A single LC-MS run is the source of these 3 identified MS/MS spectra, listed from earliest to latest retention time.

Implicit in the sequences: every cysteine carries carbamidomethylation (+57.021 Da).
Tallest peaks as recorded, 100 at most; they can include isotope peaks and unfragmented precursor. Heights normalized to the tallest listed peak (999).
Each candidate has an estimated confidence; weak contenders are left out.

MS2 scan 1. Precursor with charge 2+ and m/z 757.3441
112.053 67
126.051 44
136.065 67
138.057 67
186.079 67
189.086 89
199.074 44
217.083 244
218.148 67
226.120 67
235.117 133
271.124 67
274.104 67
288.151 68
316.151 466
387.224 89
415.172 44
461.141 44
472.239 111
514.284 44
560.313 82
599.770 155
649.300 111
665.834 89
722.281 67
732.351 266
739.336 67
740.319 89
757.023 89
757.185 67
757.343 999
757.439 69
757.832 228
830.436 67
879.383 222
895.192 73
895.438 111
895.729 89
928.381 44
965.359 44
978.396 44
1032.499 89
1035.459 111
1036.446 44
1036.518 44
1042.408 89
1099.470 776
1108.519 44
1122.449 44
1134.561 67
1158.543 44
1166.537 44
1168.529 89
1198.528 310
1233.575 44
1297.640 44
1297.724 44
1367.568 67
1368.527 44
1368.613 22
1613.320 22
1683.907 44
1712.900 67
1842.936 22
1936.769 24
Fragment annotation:
m/z 757.343: p^2+
m/z 1099.470: y10
m/z 316.151: b3
m/z 1198.528: y11
m/z 732.351: y7
m/z 217.083: b2
m/z 879.383: y8
m/z 599.770: y11^2+
m/z 472.239: b5
m/z 649.300: y12^2+
m/z 189.086: a2
m/z 560.313: y5
m/z 288.151: a3
m/z 218.148: y2
m/z 1367.568: b13
m/z 199.074: b2-H2O
Likeliest peptide: SEVVGYM[Oxidation]GDDNLAK
Estimated probability: 0.99
Elemental formula: C63H100N16O25S
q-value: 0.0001

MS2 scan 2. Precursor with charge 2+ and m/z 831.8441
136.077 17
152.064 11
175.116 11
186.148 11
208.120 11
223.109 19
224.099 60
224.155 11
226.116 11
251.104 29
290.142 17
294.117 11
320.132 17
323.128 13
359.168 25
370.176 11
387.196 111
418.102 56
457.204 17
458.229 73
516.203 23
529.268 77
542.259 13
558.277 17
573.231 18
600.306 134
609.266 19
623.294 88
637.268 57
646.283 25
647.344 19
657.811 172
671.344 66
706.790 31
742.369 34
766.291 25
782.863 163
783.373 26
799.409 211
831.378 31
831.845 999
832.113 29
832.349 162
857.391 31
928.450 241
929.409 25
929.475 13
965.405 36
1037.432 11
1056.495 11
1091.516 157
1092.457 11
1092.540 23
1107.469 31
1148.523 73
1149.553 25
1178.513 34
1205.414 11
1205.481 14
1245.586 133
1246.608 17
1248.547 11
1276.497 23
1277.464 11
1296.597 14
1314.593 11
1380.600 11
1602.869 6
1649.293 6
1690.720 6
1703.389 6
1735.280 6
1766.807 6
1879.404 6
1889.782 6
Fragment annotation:
m/z 831.845: p^2+
m/z 928.450: y10
m/z 799.409: y9
m/z 657.811: y14-H3PO4^2+
m/z 782.863: p-H3PO4^2+
m/z 832.349: p^2+ M+1
m/z 1091.516: y11
m/z 600.306: y6
m/z 1245.586: y13
m/z 387.196: y3
m/z 623.294: y13^2+
m/z 529.268: y5
m/z 458.229: y4
m/z 1148.523: y12
m/z 671.344: y7
m/z 637.268: b6-H3PO4
m/z 418.102: b3
m/z 965.405: b10-H3PO4
m/z 742.369: y8
m/z 1178.513: b13-H3PO4
m/z 706.790: y14^2+
m/z 1107.469: b12-H3PO4
m/z 251.104: b2
m/z 766.291: b7-H3PO4
m/z 1276.497: b13
m/z 223.109: a2
m/z 136.077: Y immonium
m/z 290.142: y2
m/z 175.116: y1
m/z 370.176: y3-NH3
m/z 1314.593: y14-H3PO4
Likeliest peptide: SYS[Phospho]PGYEGAAAAAPDR
Estimated probability: 0.99
Elemental formula: C68H100N19O28P
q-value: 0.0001

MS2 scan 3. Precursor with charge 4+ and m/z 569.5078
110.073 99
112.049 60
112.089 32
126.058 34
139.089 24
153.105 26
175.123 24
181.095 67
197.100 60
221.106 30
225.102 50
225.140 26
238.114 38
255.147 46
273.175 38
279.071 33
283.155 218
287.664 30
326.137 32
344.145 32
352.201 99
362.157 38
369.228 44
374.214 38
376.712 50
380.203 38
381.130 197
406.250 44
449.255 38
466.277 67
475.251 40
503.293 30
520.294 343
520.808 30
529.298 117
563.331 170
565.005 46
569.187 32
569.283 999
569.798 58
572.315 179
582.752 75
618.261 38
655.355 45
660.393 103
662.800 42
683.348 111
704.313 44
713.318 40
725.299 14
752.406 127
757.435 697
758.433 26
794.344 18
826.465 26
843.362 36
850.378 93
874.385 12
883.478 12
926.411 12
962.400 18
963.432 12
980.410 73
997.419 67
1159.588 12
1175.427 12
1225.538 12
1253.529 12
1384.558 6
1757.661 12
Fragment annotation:
m/z 572.315: y6
m/z 752.406: y8-H3PO4
m/z 110.073: H immonium
m/z 850.378: y8
m/z 582.752: b11-H2O^2+
m/z 980.410: b9-H2O
m/z 197.100: a2
m/z 225.102: b2
m/z 376.712: y8-H3PO4^2+
m/z 565.005: p-H2O^4+
m/z 655.355: y7-H3PO4
m/z 704.313: b14-H2O^2+
m/z 662.800: b13^2+
m/z 713.318: b14^2+
m/z 362.157: b3
m/z 374.214: y4
m/z 618.261: b5-H2O
m/z 112.089: R-NH3 immonium
m/z 344.145: b3-H2O
m/z 1225.538: a12
m/z 1253.529: b12
Likeliest peptide: HSHHHSSSTPSAATPT[Phospho]PTAGAR
Estimated probability: 0.90
Elemental formula: C90H140N33O35P
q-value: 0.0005

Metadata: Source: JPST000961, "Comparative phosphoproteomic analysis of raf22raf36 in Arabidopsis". Sample from Arabidopsis thaliana. The study examines how the Raf-like kinases Raf36 and Raf22, which act downstream of SnRK2 kinases, shape abscisic acid (ABA) signalling in Arabidopsis. Phosphoproteomes of wild-type and raf22raf36-1 double mutant plants were compared to find proteins phosphorylated downstream of these kinases. Phosphopeptide-enriched protein digests from Arabidopsis plants analysed by LC-MS/MS on a TripleTOF 5600. The protease used was trypsin. MS/MS acquired on TripleTOF 5600.